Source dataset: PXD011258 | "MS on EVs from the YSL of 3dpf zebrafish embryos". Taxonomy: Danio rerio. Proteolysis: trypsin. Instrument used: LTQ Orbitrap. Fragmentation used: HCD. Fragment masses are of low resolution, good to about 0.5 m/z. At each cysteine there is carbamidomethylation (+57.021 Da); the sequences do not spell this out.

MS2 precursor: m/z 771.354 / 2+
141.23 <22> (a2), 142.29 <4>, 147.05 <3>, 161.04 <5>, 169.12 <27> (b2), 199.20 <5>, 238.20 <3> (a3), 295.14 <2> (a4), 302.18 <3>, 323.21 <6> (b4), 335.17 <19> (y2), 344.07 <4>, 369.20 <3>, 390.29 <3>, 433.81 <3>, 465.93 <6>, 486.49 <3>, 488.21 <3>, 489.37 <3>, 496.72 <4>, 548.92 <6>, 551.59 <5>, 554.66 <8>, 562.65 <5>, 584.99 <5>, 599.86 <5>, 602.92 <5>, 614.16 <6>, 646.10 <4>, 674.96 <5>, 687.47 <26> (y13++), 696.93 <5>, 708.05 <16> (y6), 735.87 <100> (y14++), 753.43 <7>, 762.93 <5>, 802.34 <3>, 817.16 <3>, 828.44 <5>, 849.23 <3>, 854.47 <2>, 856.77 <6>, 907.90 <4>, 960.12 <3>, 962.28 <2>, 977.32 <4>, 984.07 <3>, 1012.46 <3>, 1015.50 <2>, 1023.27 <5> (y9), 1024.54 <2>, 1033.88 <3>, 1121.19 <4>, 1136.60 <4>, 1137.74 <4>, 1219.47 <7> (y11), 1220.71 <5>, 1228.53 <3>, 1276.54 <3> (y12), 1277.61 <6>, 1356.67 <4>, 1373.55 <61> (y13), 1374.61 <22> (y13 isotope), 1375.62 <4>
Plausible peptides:
1. APPGPVDTVNGSDCR, probability 99%
Elemental formula: C62H100N20O24S | Calculated mass: 1540.6940 Da | Bonds covered: 7 of 14 | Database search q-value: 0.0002 | Protein's organism: Danio rerio